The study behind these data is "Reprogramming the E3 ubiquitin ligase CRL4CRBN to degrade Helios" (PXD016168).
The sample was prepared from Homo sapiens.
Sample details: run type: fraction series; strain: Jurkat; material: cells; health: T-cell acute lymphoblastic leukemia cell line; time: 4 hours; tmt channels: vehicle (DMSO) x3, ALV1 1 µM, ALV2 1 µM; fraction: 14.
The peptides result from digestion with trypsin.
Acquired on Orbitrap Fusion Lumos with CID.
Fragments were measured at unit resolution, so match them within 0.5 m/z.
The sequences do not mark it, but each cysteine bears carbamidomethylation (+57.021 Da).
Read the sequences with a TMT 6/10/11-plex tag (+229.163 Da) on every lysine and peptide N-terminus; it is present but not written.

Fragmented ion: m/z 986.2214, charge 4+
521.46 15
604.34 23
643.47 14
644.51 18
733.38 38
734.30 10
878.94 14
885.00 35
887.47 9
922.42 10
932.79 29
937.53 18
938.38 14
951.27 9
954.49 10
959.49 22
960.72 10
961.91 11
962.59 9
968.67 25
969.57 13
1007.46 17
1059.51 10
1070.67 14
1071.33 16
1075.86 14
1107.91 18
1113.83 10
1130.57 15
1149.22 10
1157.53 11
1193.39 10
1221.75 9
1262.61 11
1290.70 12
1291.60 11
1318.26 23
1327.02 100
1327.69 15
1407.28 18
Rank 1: DGSDEPGTAACPNGSFHCTNTGYKPLYIPSNR (strong, 90%)
Modified residues: only the fixed ones
Elemental formula: C163[13C]8H259N45[15N]2O56S2
Precursor mass error: +1.3 ppm
Matched intensity: 51%
Backbone bonds with an ion: 10 of 31
Source protein: Glucosidase 2 subunit beta (PRKCSH, P14314)
Species: Homo sapiens
Stretches of unproven order: D1-D4, P6-G7, T8-A9, P12-S15, H17-K24, P25-I28, P29-R32
Labelled peaks:
- b4, 604.34
- b5, 733.38
- b5 isotope, 734.30
- y21 3+, 885.00
- b7, 887.47
- y8, 959.49
- y23 3+, 961.91
- b9, 1059.51
- y27 3+, 1070.67
- y16 2+, 1075.86
- b10, 1130.57
- y17 2+, 1149.22
- b28 3+, 1157.53
- a11, 1262.61
- b11, 1290.70
- b11 isotope, 1291.60
- y21 2+, 1327.02